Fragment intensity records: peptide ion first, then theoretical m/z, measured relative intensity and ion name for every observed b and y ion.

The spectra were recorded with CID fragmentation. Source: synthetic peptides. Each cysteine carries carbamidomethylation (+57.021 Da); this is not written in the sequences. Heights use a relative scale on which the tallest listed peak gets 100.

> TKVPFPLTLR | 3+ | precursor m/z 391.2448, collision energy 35
175.1190	6	y1
230.1499	2	b2
287.1734	16	b5²⁺
288.2030	3	y2
300.1974	100	y5²⁺
329.2183	1	b3
335.6998	22	b6²⁺
373.7316	2	y6²⁺
422.2580	1	y7²⁺
426.2711	7	b4
442.7657	3	b8²⁺
471.7922	4	y8²⁺
502.3347	21	y4
573.3395	37	b5
599.3875	25	y5

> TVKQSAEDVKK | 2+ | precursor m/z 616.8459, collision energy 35
201.1234	3	b2
275.2078	12	y2
329.2183	3	b3
372.6980	4	b7²⁺
374.2762	18	y3
430.2114	1	b8²⁺
452.7404	4	y8²⁺
457.2769	17	b4
479.7456	3	b9²⁺
489.3031	12	y4
516.7878	100	y9²⁺
543.7931	34	b10²⁺
544.3090	9	b5
566.3220	12	y10²⁺
689.3828	8	y6
744.3887	6	b7
776.4149	34	y7
859.4156	21	b8
904.4734	32	y8
958.4840	16	b9
1032.5684	17	y9
1086.5790	22	b10

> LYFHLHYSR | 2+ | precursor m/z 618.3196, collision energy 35
262.1510	6	y2
277.1547	12	b2
406.7117	26	y6²⁺
424.2231	2	b3
425.2143	26	y3
480.2459	94	y7²⁺
561.2820	39	b4
562.2732	100	y4
674.3661	36	b5
675.3573	74	y5
811.4250	13	b6
812.4162	54	y6
959.4846	30	y7
974.4883	8	b7
1061.5204	3	b8

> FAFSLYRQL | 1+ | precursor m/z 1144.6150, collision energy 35
416.2616	5	y3
453.2133	2	b4
566.2973	6	b5
579.3250	5	y4
692.4090	7	y5
729.3607	6	b6
779.4410	8	y6
885.4617	100	b7
926.5094	5	y7
997.5466	6	y8
1013.5203	33	b8

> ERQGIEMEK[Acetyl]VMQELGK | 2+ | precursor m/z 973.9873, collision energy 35
286.1510	2	b2
317.2183	14	y3
414.2096	2	b3
446.2609	13	y4
471.2310	3	b4
487.2240	3	b8²⁺
487.7706	1	y8²⁺
572.2768	2	b9²⁺
574.3195	13	y5
584.3151	19	b5
617.8121	1	y10²⁺
621.8110	9	b10²⁺
682.3334	2	y11²⁺
687.3312	9	b11²⁺
705.3600	53	y6
713.3577	41	b6
738.8755	3	y12²⁺
751.3605	10	b12²⁺
767.3862	3	y13²⁺
804.4284	18	y7
815.8818	21	b13²⁺
831.4155	4	y14²⁺
844.3982	25	b7
872.4238	10	b14²⁺
900.9346	12	b15²⁺
909.4661	100	y15²⁺
1103.5765	12	y9
1143.5463	39	b9
1234.6171	33	y10
1242.6147	82	b10
1363.6595	21	y11
1373.6552	57	b11
1476.7437	2	y12
1501.7137	36	b12
1533.7651	5	y13
1630.7563	38	b13
1661.8237	5	y14
1743.8405	35	b14
1800.8619	14	b15
1817.9248	1	y15

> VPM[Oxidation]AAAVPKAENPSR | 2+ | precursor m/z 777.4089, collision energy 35
359.2037	2	y3
415.2010	3	b4
449.7407	2	y8²⁺
473.2467	10	y4
486.2381	7	b5
534.7935	1	y10²⁺
557.2752	18	b6
602.2892	2	y5
605.8306	2	y12²⁺
656.3436	25	b7
673.3264	6	y6
679.3483	8	y13²⁺
690.3530	1	b14²⁺
727.8746	32	y14²⁺
753.3964	2	b8
801.4213	2	y7
881.4913	2	b9
898.4741	100	y8
997.5425	16	y9
1068.5796	18	y10
1081.5710	7	b11
1139.6167	8	y11
1195.6140	1	b12
1210.6538	3	y12
1357.6892	2	y13

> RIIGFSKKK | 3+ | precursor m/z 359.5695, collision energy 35
147.1128	10	y1
245.6710	10	y4²⁺
270.1924	20	b2
347.7159	100	y6²⁺
383.2765	20	b3
440.2980	60	b4
465.7978	90	b8²⁺
490.3347	20	y4
587.3664	20	b5
802.4934	10	b7

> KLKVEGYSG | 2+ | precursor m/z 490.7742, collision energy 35
163.0713	30	y2
242.1863	13	b2
326.1347	7	y3
370.2813	15	b3
383.1561	6	y4
409.7422	22	b7²⁺
426.7267	6	y8²⁺
453.2582	61	b8²⁺
469.3497	28	b4
512.1987	9	y5
598.3923	35	b5
611.2672	17	y6
655.4138	13	b6
739.3621	44	y7
818.4771	100	b7
852.4462	78	y8

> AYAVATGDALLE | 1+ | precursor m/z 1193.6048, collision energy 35
476.2504	3	b5
617.3141	2	y6
718.3618	8	y7
749.3464	8	b8
789.3989	9	y8
820.3835	25	b9
888.4673	11	y9
933.4677	93	b10
959.5044	4	y10
1046.5516	100	b11

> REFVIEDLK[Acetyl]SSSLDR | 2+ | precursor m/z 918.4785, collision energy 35
286.1510	1	b2
433.2194	2	b3
490.2620	1	y4
532.2878	3	b4
577.2940	4	y5
630.3351	1	b10²⁺
645.3719	7	b5
664.3260	5	y6
673.8512	2	b11²⁺
702.3724	3	y12²⁺
773.9092	1	b13²⁺
774.4145	19	b6
834.4316	5	y7
889.4414	100	b7
947.5156	85	y8
1002.5255	6	b8
1062.5426	21	y9
1172.6310	12	b9
1191.5852	7	y10
1259.6631	4	b10
1304.6692	5	y11
1346.6951	2	b11
1403.7377	3	y12
1433.7271	2	b12
1546.8112	2	b13
1550.8060	10	y13
1661.8381	41	b14
1679.8486	7	y14

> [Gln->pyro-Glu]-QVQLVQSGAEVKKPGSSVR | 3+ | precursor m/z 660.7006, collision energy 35
211.1077	3	b2
301.6665	2	y6²⁺
339.1663	68	b3
365.7140	4	y7²⁺
429.7614	2	y8²⁺
452.2504	56	b4
479.2956	3	y9²⁺
505.2729	1	y5
543.8170	2	y10²⁺
551.3188	22	b5
579.3355	7	y11²⁺
602.3256	25	y6
607.8462	19	y12²⁺
651.3622	42	y13²⁺
715.3915	100	y14²⁺
730.4206	5	y7
764.9257	79	y15²⁺
810.4412	1	b16²⁺
821.4678	50	y16²⁺
858.5156	3	y8
885.4971	2	y17²⁺
894.4680	2	b9
957.5840	1	y9
1023.5106	1	b10
1122.5790	1	b11

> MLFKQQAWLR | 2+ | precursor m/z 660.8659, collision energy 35
245.1318	14	b2
288.2030	16	y2
324.6805	5	b5²⁺
388.7098	5	b6²⁺
392.2002	12	b3
401.2219	9	y6²⁺
424.2284	5	b7²⁺
465.2694	21	y7²⁺
474.2823	26	y3
517.2680	12	b8²⁺
520.2952	12	b4
538.8036	100	y8²⁺
545.3195	42	y4
573.8101	21	b9²⁺
595.3456	44	y9²⁺
648.3538	58	b5
673.3780	35	y5
776.4124	9	b6
801.4366	100	y6
847.4495	16	b7
929.5316	33	y7
1033.5288	16	b8
1076.6000	26	y8
1146.6128	19	b9

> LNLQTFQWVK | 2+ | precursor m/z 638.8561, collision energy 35
228.1343	49	b2
246.1812	11	y2
341.2183	26	b3
432.2605	45	y3
469.2769	20	b4
525.2925	29	y8²⁺
560.3191	34	y4
570.3246	12	b5
582.3140	11	y9²⁺
707.3875	43	y5
717.3930	11	b6
808.4352	100	y6
845.4516	17	b7
936.4938	66	y7
1031.5309	11	b8
1049.5779	75	y8
1130.5994	32	b9
1163.6207	3	y9

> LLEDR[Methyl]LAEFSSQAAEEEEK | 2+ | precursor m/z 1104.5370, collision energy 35
405.1980	6	y3
471.2449	2	b4
510.7276	3	y9²⁺
534.2406	24	y4
551.3006	1	b9²⁺
554.2437	2	y10²⁺
594.8166	2	b10²⁺
627.7779	6	y11²⁺
641.3617	10	b5
663.2832	15	y5
692.2991	1	y12²⁺
702.3619	3	b12²⁺
734.3203	26	y6
737.8804	3	b13²⁺
754.4457	12	b6
773.3990	4	b14²⁺
784.3597	2	y14²⁺
805.3574	22	y7
825.4828	21	b7
837.9203	4	b15²⁺
869.4182	100	y15²⁺
902.4416	3	b16²⁺
926.9316	59	y16²⁺
933.4160	11	y8
954.5255	99	b8
966.9629	4	b17²⁺
991.4529	21	y17²⁺
1020.4480	16	y9
1031.4843	5	b18²⁺
1047.9949	11	y18²⁺
1107.4800	2	y10
1188.6259	26	b10
1254.5485	48	y11
1275.6580	19	b11
1383.5911	7	y12
1403.7166	59	b12
1454.6282	11	y13
1474.7537	57	b13
1545.7908	51	b14
1567.7123	12	y14
1674.8334	63	b15
1803.8760	37	b16
1932.9186	32	b17